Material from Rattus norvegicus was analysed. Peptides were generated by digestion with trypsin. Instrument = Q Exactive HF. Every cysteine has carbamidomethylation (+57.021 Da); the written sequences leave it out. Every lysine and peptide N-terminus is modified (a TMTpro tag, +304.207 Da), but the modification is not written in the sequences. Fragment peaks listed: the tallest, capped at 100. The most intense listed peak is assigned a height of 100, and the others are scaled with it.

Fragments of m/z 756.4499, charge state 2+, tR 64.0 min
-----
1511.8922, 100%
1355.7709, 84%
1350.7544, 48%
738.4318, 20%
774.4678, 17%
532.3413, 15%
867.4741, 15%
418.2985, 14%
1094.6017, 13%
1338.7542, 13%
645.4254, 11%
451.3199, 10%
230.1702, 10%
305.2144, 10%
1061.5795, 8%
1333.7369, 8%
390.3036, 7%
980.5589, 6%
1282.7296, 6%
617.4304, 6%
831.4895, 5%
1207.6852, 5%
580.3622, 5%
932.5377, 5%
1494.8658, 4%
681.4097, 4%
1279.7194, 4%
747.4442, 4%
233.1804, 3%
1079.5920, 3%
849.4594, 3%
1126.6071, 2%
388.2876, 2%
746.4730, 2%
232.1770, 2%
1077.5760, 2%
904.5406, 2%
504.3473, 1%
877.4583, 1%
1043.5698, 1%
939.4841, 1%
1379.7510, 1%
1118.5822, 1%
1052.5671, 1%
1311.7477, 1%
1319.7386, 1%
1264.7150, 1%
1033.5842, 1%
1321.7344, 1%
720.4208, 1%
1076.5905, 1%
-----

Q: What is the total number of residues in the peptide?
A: 8 residues.

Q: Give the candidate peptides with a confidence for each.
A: {"LNIEGTEK": "99%"}

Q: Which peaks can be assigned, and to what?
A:
  451.3199 y(1) +K
  580.3622 y(2) +E
  681.4097 y(3) +T
  738.4318 y(4) +G
  867.4741 y(5) +E
  980.5589 y(6) +I
  1094.6017 y(7) +N
  418.2985 b(1) +L
  532.3413 b(2) +N
  645.4254 b(3) +I
  774.4678 b(4) +E
  831.4895 b(5) +G
  932.5377 b(6) +T
  1061.5795 b(7) +E
  720.4208 y(4)-H2O
  849.4594 y(5)-H2O
  1076.5905 y(7)-H2O
  1077.5760 y(7)-NH3
  1043.5698 b(7)-H2O
  390.3036 a(1)
  504.3473 a(2)
  617.4304 a(3)
  746.4730 a(4)
  904.5406 a(6)
  1033.5842 a(7)
  747.4442 parent-H2O++
  1511.8922 parent
  305.2144 intact tag

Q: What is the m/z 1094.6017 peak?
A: m/z 1094.6017, ion y(7), the last 7 residues (NIEGTEK), charge 1+.

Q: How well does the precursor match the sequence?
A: Expected m/z 756.4499; deviation 0.0 ppm.